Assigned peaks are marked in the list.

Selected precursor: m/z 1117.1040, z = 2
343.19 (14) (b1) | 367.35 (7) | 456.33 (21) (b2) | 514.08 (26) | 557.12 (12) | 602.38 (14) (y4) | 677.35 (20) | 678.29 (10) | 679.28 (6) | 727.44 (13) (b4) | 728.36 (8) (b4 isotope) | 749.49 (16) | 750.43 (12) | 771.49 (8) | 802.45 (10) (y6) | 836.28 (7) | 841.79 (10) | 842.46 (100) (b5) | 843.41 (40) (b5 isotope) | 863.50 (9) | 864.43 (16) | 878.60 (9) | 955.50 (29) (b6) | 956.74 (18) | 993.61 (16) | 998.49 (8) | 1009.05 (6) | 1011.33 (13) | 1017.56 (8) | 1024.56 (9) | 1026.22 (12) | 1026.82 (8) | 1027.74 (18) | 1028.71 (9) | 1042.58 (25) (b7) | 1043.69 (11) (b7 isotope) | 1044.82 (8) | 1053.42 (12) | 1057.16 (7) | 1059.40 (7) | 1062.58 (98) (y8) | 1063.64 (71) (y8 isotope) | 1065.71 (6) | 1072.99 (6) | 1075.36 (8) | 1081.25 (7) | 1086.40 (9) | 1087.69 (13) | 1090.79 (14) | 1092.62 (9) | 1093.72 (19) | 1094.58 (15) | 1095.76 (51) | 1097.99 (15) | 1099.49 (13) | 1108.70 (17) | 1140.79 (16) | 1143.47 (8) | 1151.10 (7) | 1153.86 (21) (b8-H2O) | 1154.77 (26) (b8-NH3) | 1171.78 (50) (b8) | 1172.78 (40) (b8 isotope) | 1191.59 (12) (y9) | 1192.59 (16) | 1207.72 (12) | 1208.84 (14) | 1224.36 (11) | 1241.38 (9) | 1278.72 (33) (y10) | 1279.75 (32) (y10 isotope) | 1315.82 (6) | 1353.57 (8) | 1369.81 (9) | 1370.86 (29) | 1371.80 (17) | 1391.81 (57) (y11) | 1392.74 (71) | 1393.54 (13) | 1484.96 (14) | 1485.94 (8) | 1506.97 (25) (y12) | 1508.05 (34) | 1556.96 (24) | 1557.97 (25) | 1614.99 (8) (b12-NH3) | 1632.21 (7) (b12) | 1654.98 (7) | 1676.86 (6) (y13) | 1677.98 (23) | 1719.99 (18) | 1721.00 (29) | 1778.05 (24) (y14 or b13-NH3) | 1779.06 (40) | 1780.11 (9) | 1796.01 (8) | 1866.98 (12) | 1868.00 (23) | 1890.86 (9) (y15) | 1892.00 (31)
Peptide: [+229.1629]-LITK[+42.0106]DLSEPYSIYTYR - 0.99
Molecular formula: C101[13C]4H162N21[15N]O31 | Calculated monoisotopic mass: 2232.1881 Da | Matched intensity: 43% | Bond coverage: 10 of 15 | From protein: N-alpha-acetyltransferase 30 (NAA30, Q147X3) | Residues: 230-245 | Protein's organism: Homo sapiens | Observed mass: 2232.193 Da | Residues the ladder does not order: P9-Y10, S11-I12, Y13-R16

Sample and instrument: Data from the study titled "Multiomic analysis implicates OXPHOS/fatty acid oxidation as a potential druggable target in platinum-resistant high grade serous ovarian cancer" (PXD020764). The sample comes from Homo sapiens. Sample conditions: material: cells; health: high grade serous ovarian cancer; extract: acetyl-lysine peptide enrichment (acetylome); multiplexed conditions: cell line pairs (platinum-sensitive and resistant), carboplatin 8 h, 24 h or vehicle, plus bridge channel. Digestion: trypsin. Instrument and fragmentation method: Orbitrap Fusion, CID. Fragment m/z values are accurate only to about 0.5.